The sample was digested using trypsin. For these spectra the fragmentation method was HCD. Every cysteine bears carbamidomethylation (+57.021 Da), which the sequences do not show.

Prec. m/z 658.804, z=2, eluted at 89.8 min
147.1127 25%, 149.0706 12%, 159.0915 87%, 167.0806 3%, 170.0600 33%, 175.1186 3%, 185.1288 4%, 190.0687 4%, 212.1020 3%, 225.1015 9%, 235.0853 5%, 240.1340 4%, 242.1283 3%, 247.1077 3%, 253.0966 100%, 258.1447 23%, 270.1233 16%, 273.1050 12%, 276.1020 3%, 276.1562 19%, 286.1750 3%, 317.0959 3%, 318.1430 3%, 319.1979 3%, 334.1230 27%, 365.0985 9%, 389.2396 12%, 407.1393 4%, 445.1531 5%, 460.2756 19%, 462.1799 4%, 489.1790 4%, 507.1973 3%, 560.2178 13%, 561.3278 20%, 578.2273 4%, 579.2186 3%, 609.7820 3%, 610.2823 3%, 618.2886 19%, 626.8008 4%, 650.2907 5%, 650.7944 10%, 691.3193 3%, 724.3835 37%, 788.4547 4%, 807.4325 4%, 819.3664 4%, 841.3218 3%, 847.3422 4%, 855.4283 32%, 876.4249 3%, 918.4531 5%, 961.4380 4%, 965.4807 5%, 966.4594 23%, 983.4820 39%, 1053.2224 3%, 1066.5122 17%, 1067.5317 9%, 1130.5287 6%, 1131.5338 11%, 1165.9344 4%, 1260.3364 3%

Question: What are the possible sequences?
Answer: WM(+15.99)QMYTALEK
Probability: 0.99

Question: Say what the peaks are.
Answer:
* 147.1127 = y_1
* 159.0915 = W immonium
* 185.1288 = internal AL
* 258.1447 = y_2-H2O
* 270.1233 = b_2-CH4SO
* 276.1020 = internal M(+15.99)Q
* 276.1562 = y_2
* 286.1750 = internal TAL
* 334.1230 = b_2
* 389.2396 = y_3
* 407.1393 = internal M(+15.99)QM
* 445.1531 = b_3-NH3
* 460.2756 = y_4
* 462.1799 = b_3
* 561.3278 = y_5
* 626.8008 = precursor-CH4SO++
* 650.2907 = precursor-NH3++
* 724.3835 = y_6
* 855.4283 = y_7
* 965.4807 = y_8-H2O
* 966.4594 = y_8-NH3
* 983.4820 = y_8
* 1130.5287 = y_9

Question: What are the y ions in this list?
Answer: y1, y2, y3, y4, y5, y6, y7, y8 and y9.